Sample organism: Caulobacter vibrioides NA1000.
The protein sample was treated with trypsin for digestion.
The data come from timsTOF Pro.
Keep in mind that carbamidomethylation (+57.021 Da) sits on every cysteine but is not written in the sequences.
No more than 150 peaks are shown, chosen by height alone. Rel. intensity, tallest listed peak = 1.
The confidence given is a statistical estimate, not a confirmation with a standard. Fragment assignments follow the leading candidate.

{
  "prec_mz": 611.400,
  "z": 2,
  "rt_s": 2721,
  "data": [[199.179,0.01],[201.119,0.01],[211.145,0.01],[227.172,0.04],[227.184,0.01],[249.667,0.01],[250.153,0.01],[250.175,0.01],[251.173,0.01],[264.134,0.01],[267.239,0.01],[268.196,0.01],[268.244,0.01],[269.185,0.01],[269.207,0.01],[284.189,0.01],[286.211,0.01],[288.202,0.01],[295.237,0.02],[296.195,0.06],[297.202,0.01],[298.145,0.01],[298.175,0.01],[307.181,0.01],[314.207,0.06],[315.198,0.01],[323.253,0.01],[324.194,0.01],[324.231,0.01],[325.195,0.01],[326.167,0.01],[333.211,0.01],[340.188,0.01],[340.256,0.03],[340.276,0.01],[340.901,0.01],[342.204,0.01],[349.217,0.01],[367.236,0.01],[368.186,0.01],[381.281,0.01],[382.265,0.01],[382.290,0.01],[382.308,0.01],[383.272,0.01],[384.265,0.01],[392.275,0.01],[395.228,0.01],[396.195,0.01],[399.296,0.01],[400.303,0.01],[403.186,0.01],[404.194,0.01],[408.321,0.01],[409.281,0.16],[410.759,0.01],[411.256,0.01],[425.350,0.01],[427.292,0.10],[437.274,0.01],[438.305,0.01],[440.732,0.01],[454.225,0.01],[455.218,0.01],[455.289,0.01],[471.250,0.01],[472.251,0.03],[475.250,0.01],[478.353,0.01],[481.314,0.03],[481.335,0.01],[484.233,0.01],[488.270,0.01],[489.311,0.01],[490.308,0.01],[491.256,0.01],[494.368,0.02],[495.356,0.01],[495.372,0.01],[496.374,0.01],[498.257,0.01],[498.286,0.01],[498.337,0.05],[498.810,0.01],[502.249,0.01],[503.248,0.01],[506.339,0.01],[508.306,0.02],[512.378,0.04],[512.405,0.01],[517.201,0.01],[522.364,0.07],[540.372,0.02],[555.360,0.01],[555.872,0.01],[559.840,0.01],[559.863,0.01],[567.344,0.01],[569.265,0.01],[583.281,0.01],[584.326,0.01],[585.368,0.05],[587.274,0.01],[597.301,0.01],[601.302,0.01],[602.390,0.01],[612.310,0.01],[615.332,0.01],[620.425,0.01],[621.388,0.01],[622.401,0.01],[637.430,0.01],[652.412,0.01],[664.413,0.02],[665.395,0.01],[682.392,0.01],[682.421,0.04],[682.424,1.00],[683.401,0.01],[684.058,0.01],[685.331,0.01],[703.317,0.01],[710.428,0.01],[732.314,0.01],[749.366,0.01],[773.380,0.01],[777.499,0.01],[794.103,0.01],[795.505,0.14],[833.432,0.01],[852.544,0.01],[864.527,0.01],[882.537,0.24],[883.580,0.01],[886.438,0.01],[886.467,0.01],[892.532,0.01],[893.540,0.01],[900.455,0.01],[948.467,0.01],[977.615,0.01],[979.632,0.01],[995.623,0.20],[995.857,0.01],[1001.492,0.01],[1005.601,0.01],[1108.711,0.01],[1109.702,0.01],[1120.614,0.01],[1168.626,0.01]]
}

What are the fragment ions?
199.179 a2, 211.145 int(LP), 227.172 b2, 288.202 y2, 296.195 int(ILS-H2O), 298.175 int(SLP), 314.207 int(ILS), 340.256 b3, 383.272 y3-H2O, 384.265 y3-NH3, 395.228 int(LPSP), 399.296 a4, 409.281 b4-H2O, 411.256 int(LSLP), 427.292 b4, 481.314 y4-NH3, 489.311 y9-H2O++, 498.337 y4, 512.378 a5, 522.364 b5-H2O, 540.372 b5, 585.368 y5, 602.390 precursor-H2O++, 637.430 b6, 664.413 y6-H2O, 665.395 y6-NH3, 682.424 y6, 777.499 y7-H2O, 795.505 y7, 864.527 y8-H2O, 882.537 y8, 977.615 y9-H2O, 995.623 y9, 1108.711 y10

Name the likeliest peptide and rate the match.
LILSLPSPILR 99%
Another precursor seems to contribute: ISDTVVDAFLSVDPEAR/3 at m/z 611.98, with 472.251 y4, 587.274 y5, 615.332 b6, 773.380 y7, 948.467 b9